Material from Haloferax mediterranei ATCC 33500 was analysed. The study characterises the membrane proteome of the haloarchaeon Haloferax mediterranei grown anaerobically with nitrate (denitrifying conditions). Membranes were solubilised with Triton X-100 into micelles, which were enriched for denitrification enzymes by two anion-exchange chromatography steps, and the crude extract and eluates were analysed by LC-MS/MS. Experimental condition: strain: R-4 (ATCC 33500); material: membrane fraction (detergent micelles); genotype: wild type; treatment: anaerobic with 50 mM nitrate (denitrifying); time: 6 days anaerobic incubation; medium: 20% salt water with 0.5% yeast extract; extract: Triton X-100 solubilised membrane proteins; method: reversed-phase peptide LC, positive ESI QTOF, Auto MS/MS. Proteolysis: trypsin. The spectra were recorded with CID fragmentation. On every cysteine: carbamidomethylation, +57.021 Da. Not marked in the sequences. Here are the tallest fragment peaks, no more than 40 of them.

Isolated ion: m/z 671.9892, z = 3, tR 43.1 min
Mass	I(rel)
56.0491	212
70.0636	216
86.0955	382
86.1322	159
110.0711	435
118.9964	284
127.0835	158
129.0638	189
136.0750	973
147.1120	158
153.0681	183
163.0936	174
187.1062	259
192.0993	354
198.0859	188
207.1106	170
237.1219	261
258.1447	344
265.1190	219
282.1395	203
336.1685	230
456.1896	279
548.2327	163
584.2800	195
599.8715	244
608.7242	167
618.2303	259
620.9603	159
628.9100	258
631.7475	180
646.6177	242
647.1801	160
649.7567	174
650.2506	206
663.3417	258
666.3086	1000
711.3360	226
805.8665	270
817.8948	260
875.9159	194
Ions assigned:
147.1120 → y1
336.1685 → y5++
817.8948 → y14++
265.1190 → b2
258.1447 → y2-NH3
237.1219 → a2
666.3086 → parent-NH3+++
86.0955 → imm. L/I
110.0711 → imm. H
136.0750 → imm. Y
Proposed peptide: YTDNVHGLDQSIHQMQK
Estimated probability: 90%
Modified residues: none
Formula: C85H132N26O29S
Monoisotopic mass: 2012.9374 Da
Precursor error: +4.1 ppm
Matched intensity: 40%
Bonds covered: 4 of 16
Protein: Methyltransferase domain-containing protein (menG, I3R1C4)
Position in protein: 66-82
Protein's organism: Haloferax mediterranei
Neutral mass: 2012.946 Da